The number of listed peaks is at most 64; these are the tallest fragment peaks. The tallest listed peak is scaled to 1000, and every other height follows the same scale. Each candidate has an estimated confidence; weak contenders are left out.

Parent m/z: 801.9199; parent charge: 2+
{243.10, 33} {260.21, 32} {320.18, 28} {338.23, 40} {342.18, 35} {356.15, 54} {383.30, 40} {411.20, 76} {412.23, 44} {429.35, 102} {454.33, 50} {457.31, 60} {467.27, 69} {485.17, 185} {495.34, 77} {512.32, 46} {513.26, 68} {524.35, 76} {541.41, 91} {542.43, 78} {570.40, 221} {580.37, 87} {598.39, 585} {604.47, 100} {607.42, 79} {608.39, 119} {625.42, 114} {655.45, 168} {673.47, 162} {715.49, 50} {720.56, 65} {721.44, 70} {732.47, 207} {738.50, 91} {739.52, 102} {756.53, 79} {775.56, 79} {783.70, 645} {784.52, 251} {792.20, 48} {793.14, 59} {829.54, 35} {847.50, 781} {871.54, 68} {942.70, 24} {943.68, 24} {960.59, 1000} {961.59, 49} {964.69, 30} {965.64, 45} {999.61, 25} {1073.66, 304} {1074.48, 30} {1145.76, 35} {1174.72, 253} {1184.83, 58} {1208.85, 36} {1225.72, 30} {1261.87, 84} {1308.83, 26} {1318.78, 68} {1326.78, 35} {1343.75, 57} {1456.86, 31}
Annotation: 260.21 -> y2 | 604.47 -> y5 | 732.47 -> y6 | 847.50 -> y7 | 960.59 -> y8 | 1073.66 -> y9 | 1174.72 -> y10 | 1261.87 -> y11 | 1318.78 -> y12 | 342.18 -> b4 | 429.35 -> b5 | 756.53 -> b8 | 871.54 -> b9 | 999.61 -> b10 | 1343.75 -> b13 | 1456.86 -> b14 | 715.49 -> y6-NH3 | 829.54 -> y7-H2O | 942.70 -> y8-H2O | 411.20 -> b5-H2O | 512.32 -> b6-H2O | 513.26 -> b6-NH3 | 625.42 -> b7-H2O | 738.50 -> b8-H2O | 739.52 -> b8-NH3 | 1326.78 -> b13-NH3 | 793.14 -> parent-H2O++ | 961.59 -> y8 iso1 | 1074.48 -> y9 iso1
Proposed peptide: LGNGSTIIDQNTEIK
Match confidence: 0.99
Precursor error: -0.5 ppm | Bonds covered: 10 of 14 | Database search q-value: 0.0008 | Taxon: Staphylococcus aureus | Neutral mass: 1601.825 Da

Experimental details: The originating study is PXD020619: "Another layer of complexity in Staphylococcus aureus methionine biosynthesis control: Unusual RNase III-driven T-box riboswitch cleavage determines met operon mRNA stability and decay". The sample derives from Staphylococcus aureus subsp. aureus str. Newman. Experimental condition: strain: Newman; material: cells; medium: chemically defined medium without methionine; treatment: methionine addition after methionine deprivation; dose: 10 mM methionine. Protease: trypsin. Fragment masses are of low resolution, good to about 0.5 m/z.